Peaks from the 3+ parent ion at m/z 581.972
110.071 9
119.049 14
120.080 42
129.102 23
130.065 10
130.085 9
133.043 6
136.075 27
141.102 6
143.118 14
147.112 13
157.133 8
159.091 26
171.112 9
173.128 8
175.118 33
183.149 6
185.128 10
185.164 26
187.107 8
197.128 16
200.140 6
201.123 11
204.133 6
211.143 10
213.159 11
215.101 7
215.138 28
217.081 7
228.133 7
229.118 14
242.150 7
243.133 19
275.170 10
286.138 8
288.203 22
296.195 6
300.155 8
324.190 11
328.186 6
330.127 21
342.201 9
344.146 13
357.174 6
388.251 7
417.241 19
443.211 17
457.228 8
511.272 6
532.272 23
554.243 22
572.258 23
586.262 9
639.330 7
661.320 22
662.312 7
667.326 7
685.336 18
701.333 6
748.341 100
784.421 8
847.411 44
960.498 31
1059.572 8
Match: ELVDDIVLVSEDEIR (confidence 0.99)
Chemical formula: C75H126N18O29; Calculated mass: 1742.8938 Da; Cleavages seen: 13 of 14; Neutral mass: 1742.894 Da
Matched peaks: y6+ at 748.34, y7+ at 847.41, y1+ at 175.12, y8+ at 960.50, a2+ at 215.14, int. LV-CO at 185.16, b5+ at 572.26, y4+ at 532.27, b5-H2O+ at 554.24, y5+ at 661.32, y2+ at 288.20, int. VDD at 330.13, b2+ at 243.13, y3+ at 417.24, b6+ at 685.34, int. LVDD at 443.21, int. DI at 229.12, int. DDI at 344.15, int. LV at 213.16, b3-H2O+ at 324.19, int. DI-CO at 201.12, b3+ at 342.20, y9+ at 1059.57, b7+ at 784.42, int. VS at 187.11, b4+ at 457.23, b6-H2O+ at 667.33, int. SE at 217.08, int. VD at 215.10, int. LVD at 328.19

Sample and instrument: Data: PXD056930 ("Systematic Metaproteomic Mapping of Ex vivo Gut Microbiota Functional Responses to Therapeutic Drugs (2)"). Sample conditions: organism: human gut metagenome; material: feces (ex vivo cultured gut microbiota). The sample was digested using trypsin. Measured on Orbitrap Exploris 480 (HCD).